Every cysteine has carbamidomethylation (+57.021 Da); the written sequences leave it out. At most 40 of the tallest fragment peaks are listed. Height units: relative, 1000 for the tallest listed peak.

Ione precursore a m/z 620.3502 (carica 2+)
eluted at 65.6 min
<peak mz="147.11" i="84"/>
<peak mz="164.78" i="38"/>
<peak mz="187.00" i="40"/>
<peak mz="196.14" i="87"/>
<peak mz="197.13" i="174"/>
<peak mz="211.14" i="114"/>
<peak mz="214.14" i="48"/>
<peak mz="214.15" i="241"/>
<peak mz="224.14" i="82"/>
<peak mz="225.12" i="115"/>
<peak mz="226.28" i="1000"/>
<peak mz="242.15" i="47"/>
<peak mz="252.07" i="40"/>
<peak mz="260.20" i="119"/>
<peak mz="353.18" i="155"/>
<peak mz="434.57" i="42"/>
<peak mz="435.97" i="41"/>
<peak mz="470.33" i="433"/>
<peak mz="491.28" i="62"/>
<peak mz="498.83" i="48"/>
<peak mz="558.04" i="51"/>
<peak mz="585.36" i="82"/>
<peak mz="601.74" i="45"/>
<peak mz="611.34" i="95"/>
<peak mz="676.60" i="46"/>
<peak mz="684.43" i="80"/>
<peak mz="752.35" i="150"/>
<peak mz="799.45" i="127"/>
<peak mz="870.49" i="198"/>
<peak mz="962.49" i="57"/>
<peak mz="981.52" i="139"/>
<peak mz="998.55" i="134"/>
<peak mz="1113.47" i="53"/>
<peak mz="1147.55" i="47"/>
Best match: QLQADVDPIIK
Match confidence: confident, 99%
Alternatives: -
PTMs: none
Chemical formula: C55H94N14O18
Monoisotopic mass: 1238.6871 Da
Explained intensity: 57%
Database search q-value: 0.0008
Organism: Chlamydomonas reinhardtii
Observed mass: 1238.686 Da
Marked peaks:
147.11 → y1
211.14 → internal-PI
214.15 → a2
224.14 → b2-H2O
225.12 → b2-NH3
242.15 → b2
260.20 → y2
353.18 → b3-NH3
470.33 → y4
585.36 → y5
611.34 → parent-H2O^2
684.43 → y6
752.35 → b7-H2O
799.45 → y7
870.49 → y8
962.49 → b9-H2O
981.52 → y9-NH3
998.55 → y9

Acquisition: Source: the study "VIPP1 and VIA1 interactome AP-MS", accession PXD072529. Species in the dataset: Synechocystis sp. PCC 6803 and Chlamydomonas reinhardtii. Conditions of this sample: extract: co-immunoprecipitation eluate, in-gel trypsin digest. Proteins were subjected to digestion with trypsin. Fragmentation type: HCD.